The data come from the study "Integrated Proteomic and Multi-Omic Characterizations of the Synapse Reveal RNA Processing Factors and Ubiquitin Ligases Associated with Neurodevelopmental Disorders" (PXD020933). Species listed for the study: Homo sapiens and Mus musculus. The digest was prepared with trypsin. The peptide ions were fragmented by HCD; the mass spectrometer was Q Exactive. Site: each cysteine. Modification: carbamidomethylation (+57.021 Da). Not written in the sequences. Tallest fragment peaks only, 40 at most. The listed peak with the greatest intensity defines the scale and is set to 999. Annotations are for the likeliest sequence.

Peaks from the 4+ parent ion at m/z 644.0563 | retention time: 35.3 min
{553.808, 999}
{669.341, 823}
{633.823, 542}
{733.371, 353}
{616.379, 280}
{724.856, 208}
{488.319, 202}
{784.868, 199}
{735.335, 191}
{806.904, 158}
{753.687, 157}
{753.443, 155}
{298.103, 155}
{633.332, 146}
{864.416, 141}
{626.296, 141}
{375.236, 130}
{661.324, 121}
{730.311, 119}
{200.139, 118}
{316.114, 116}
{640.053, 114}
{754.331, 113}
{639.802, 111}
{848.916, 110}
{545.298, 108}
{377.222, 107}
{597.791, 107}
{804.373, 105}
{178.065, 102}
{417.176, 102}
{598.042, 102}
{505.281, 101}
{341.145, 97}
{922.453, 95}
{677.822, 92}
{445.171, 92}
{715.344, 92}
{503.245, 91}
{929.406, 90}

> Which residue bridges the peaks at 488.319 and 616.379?
It works out to 128.060, which fits glutamine (Q) (residue mass 128.059).

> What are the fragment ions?
y3 +SLR at 375.24; y4 +L at 488.32; y5 +Q at 616.38; y6 +H at 753.44; y6(2+) at 377.22; y11(2+) at 677.82; y12(2+) +D at 735.34; y13(2+) +V at 784.87; y14(2+) +K at 848.92; y15(2+) +F at 922.45; y17(3+) +YH at 715.34; y18(3+) +D at 753.69; y20(4+) +DK at 626.30; b6 at 730.31; b8(2+) +FK at 503.25; prec-NH3(4+) at 639.80; prec-NH3(4+)+i at 640.05

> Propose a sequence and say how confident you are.
ADKDYHFKVDNDENEHQLSLR (firm, 99%)